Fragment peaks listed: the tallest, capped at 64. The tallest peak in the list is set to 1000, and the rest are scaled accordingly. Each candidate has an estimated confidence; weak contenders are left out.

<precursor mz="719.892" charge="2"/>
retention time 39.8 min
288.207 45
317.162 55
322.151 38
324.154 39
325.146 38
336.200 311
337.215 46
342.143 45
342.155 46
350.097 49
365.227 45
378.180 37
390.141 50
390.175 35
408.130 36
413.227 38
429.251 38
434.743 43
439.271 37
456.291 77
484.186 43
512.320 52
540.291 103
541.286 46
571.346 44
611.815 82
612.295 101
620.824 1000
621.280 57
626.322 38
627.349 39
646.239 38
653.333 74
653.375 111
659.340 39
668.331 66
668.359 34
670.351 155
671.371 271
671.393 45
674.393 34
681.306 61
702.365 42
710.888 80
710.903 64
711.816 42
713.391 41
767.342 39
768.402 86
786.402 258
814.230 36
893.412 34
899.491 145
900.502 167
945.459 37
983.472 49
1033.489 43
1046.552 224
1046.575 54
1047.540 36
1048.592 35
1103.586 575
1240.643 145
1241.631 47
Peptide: VVHGFLDTNPAIR
Match probability: 99%
Formula: C65H103N19O18
Matched intensity: 62%
Protein: N-terminal kinase-like protein (SCYL1, Q96KG9)
Protein positions: 393-405
Species: Homo sapiens
Cleavage: one end was not made by the enzyme
Residues whose order the peaks leave open: T8-N9, P10-A11, I12-R13
Peak labels:
  288.207 y2 +IR
  456.291 y4 +PA
  671.393 y6 +TN
  786.402 y7 +D
  899.491 y8 +L
  1046.552 y9 +F
  1103.586 y10 +G
  1240.643 y11 +H
  620.824 y11 2+
  670.351 y12 2+ +V
  336.200 b3 +VVH
  540.291 b5 +GF
  653.375 b6 +L
  768.402 b7 +D
  439.271 y4-NH3
  611.815 y11-H2O 2+
  710.888 parent-H2O 2+
  342.155 internal HGF
  900.502 y8 13C

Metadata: Origin (species): Homo sapiens. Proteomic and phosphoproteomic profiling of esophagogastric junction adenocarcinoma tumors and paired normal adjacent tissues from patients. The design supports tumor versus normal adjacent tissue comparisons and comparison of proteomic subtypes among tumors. Experimental condition: material: esophagogastric junction tissue. Digestion of the proteins employed trypsin. Mass spectrometer used: autoflex.